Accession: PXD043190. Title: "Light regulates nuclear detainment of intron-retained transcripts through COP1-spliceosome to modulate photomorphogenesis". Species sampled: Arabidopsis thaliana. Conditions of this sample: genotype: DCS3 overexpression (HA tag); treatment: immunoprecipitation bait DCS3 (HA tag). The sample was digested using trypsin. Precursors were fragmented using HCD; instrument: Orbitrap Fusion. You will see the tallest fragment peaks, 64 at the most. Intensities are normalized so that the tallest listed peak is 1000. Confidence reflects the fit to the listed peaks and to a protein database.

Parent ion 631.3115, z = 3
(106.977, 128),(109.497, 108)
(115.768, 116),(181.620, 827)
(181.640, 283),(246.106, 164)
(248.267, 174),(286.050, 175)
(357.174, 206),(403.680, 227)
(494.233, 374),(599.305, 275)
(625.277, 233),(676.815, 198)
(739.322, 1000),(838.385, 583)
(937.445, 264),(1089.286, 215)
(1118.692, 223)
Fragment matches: 494.23 [y4], 625.28 [y5 +M], 739.32 [y6 +N], 838.39 [y7 +V], 937.45 [y8 +V], 357.17 [b3 +INE], 599.31 [b5 +EI]
Top hit: INEEIVQEVVNMGFDR
Confidence: probable, 90%
Formula: C81H130N22O28S
Monoisotopic mass: 1890.9146 Da
Precursor error: -1.0 ppm
Explained intensity: 51%
Bonds covered: 7 of 15
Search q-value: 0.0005
Precursor neutral mass: 1890.913 Da